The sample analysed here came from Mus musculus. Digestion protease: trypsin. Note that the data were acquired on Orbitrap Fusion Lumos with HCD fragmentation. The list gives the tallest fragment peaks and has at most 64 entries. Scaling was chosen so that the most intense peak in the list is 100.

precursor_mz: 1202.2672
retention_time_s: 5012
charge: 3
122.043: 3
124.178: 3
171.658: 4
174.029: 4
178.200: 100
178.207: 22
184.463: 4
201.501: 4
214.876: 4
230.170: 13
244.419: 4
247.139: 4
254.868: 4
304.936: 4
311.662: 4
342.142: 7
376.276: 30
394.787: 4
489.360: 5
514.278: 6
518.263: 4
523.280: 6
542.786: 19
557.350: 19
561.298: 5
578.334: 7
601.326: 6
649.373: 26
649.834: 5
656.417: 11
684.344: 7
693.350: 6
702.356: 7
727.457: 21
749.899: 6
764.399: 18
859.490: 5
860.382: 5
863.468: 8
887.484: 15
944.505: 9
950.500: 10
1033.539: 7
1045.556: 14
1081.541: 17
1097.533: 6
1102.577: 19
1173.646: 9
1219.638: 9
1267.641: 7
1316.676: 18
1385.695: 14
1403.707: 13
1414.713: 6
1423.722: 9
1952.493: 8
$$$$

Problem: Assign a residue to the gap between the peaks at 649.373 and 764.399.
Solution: A difference of 115.026 is observed; it matches aspartate (D), residue mass 115.027.

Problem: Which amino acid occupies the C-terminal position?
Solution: Residue: lysine (K).

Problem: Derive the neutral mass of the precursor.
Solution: Evaluating 3 × (m/z − 1.00728) gives 3603.780 Da.

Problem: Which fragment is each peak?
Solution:
- 230.170: tag ion
- 376.276: y1+
- 557.350: b3+
- 578.334: y3+
- 649.373: y4+
- 656.417: b4+
- 727.457: b5+
- 764.399: y5+
- 859.490: a6+
- 863.468: y6+
- 887.484: b6+
- 944.505: b7+
- 950.500: y7+
- 1045.556: b8+
- 1081.541: y8+
- 1102.577: b9+
- 1267.641: y10+
- 1316.676: b11+
- 1385.695: b12-H2O+
- 1403.707: b12+
- 1414.713: y11+

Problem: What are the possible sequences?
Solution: (+229.16)-VLDVAC(+57.02)GTGVDSIM(+15.99)LVEEGFSVMSVDASDK(+229.16)
Confidence: high
Other candidates: none

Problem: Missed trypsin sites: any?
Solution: It has none.

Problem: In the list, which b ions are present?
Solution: b3, b4, b5, b6, b7, b8, b9, b11 and b12.